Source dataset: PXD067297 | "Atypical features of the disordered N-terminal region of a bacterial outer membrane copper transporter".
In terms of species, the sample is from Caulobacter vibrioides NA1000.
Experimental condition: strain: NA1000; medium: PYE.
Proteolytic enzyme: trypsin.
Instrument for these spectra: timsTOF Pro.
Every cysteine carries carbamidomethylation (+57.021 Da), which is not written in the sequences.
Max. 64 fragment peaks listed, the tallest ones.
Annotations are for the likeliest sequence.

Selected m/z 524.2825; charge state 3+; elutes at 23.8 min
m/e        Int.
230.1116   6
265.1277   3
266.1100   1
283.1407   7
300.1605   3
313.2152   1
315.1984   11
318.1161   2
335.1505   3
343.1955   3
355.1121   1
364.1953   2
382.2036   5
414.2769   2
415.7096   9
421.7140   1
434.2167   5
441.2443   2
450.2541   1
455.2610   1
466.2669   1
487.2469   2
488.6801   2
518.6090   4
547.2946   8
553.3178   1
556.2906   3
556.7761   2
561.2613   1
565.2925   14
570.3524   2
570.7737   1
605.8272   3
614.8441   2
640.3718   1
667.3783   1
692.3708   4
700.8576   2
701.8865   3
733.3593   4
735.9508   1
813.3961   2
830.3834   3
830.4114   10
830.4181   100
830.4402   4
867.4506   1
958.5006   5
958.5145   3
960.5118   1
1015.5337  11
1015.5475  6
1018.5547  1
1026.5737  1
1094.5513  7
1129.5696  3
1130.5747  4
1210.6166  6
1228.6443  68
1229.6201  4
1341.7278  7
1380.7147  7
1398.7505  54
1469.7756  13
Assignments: 335.1505: y2 +CR, 434.2167: y3 +V, 547.2946: y4 +I, 733.3593: y6 +GE, 830.4181: y7 +P, 415.7096: y7++, 958.5145: y8 +K, 1015.5337: y9 +G, 1129.5696: y10 +N, 565.2925: y10++, 1228.6443: y11 +V, 1341.7278: y12 +I, 1398.7505: y13 +G, 1469.7756: y14 +A, 230.1116: b3 +TAG, 343.1955: b4 +I, 813.3961: y7-NH3, 556.2906: y10-H2O++, 556.7761: y10-NH3++, 1210.6166: y11-H2O, 605.8272: y11-H2O++, 1380.7147: y13-H2O, 518.6090: parent-NH3+++
Top hit: TAGIVNGKPGEIVCR
Confidence in the match: 99%
Theoretical neutral mass: 1569.8297 Da; Share of listed intensity explained: 74%; Cleavages seen: 12 of 14; Protein: TonB-dependent outer membrane receptor ChvT (chvT, A0A0H3CCA6); Species: Caulobacter vibrioides